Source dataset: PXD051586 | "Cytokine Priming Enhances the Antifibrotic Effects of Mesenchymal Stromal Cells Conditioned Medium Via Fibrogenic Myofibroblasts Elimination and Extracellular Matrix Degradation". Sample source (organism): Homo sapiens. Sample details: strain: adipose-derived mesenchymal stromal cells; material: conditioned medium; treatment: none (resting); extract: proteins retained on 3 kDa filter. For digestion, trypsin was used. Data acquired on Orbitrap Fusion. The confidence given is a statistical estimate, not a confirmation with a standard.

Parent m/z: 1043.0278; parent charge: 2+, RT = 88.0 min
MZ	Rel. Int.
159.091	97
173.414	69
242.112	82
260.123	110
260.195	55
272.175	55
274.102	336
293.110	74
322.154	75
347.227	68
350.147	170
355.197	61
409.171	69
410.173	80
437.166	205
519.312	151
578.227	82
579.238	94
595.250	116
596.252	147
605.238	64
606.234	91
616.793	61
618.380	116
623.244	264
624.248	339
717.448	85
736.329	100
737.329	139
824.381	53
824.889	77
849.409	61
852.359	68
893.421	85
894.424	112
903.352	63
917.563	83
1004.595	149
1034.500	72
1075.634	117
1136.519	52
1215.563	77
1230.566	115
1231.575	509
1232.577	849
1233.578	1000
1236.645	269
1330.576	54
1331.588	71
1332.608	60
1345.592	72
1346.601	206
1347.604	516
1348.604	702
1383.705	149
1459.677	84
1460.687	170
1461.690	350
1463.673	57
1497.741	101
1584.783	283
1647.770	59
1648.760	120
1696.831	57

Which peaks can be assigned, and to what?
y3 347.227
y5 519.312
y6 618.380
y7 717.448
y9 917.563
y10 1004.595
y11 1075.634
y12 1236.645
y13 1383.705
y15 1584.783
b3 260.123
b8 849.409
b3-H2O 242.112
b4-H2O 355.197

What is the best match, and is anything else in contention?
TGTLQSNFC(cm)ASSLVVTATVK, firm

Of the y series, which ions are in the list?
y3, y5, y6, y7, y9, y10, y11, y12, y13 and y15.